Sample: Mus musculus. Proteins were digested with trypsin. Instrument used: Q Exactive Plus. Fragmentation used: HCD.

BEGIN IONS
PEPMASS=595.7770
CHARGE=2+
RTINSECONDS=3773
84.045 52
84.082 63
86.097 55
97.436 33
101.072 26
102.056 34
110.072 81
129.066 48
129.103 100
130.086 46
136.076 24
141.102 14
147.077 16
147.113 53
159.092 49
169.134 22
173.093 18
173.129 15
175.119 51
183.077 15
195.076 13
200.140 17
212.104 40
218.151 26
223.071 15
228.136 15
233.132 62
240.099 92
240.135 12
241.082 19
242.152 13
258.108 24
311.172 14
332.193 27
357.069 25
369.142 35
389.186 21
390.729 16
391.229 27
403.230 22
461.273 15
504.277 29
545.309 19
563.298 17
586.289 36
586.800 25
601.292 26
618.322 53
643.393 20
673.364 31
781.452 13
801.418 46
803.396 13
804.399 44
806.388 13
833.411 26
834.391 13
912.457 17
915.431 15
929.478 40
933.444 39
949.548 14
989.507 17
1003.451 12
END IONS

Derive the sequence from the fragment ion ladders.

A neutral mass of 1189.539 Da follows from the precursor at m/z 595.7770 with charge 2+.

In the y series, reading runs from the C-terminus and begins at water plus a proton (19.018):
y1 147.113: +128.095 = K
y2 218.151: +71.038 = A
y3 332.193: +114.042 = N
y4 403.230: +71.037 = A
y5 504.277: +101.047 = T
y6 618.322: +114.045 = N
y7 804.399: +186.077 = W
y8 933.444: +129.045 = E
From the last y ion to the intact peptide (MH+): 257.10 = tentatively A + W, or E + Q, order unknown

Combined: (257.10 Da)EWNTANAK. These steps give only the mass of each gap.

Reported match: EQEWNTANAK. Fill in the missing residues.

The gap of 257.10 is EQ, calculated 257.101.
Its calculated mass is 1189.536 Da, and the precursor gives 1189.539.

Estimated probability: 99%
Ion assignments: 129.103 -> y1-H2O; 240.099 -> b2-H2O; 84.082 -> immonium K-NH3; 147.113 -> y1; 618.322 -> y6; 84.045 -> immonium E-H2O; 159.092 -> immonium W; 130.086 -> y1-NH3; 804.399 -> y7; 933.444 -> y8; 369.142 -> b3-H2O; 102.056 -> a1; 504.277 -> y5; 332.193 -> y3; 218.151 -> y2; 101.072 -> immonium Q; 601.292 -> y6-NH3; 258.108 -> b2; 403.230 -> y4; 241.082 -> b2-NH3; 200.140 -> y2-H2O; 915.431 -> y8-H2O
Probable second peptide in the scan: M[Oxidation]LQQQEQLR [z=2] - 175.119 -> y1; 389.186 -> b3; 545.309 -> y4; 673.364 -> y5; 801.418 -> y6; 929.478 -> y7